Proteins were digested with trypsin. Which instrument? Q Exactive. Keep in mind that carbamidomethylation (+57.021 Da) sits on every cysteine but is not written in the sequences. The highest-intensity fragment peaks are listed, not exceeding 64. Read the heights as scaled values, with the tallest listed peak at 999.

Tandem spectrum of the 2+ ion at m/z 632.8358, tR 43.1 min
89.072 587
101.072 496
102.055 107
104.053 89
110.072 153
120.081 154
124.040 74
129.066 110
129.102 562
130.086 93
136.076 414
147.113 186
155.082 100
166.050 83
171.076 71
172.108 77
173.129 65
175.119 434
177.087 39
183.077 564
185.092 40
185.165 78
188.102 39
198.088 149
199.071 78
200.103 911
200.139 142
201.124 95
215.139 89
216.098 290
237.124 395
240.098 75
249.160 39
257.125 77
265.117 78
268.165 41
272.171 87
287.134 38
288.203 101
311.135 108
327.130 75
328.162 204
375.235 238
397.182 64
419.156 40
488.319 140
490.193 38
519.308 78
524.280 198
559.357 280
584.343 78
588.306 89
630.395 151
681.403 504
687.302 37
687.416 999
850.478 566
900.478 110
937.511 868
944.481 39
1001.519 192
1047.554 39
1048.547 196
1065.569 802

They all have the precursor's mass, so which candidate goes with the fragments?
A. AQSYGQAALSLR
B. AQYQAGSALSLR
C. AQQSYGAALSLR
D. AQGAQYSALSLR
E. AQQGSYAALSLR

C: AQQSYGAALSLR. Matched fragment ions of the b and y series: 9 for A, 7 for B, 12 for C, 10 for D and 10 for E.

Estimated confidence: 0.99
Assigned peaks:
y1 175.119
y2 288.203
y3 375.235
y4 488.319
y5 559.357
y6 630.395
y7 687.416
y8 850.478
y9 937.511
y10 1065.569
b2 200.103
b3 328.162
y10-H2O 1047.554
y10-NH3 1048.547
y10-H2O(2+) 524.280
b2-NH3 183.077
b3-NH3 311.135
b4-H2O 397.182
a2 172.108
internal GA 129.066
internal LS-CO 173.129
internal QS-CO 188.102
internal QS-H2O 198.088
internal LS 201.124
internal QS 216.098
internal QQ 257.125
imm Q 101.072
imm Y 136.076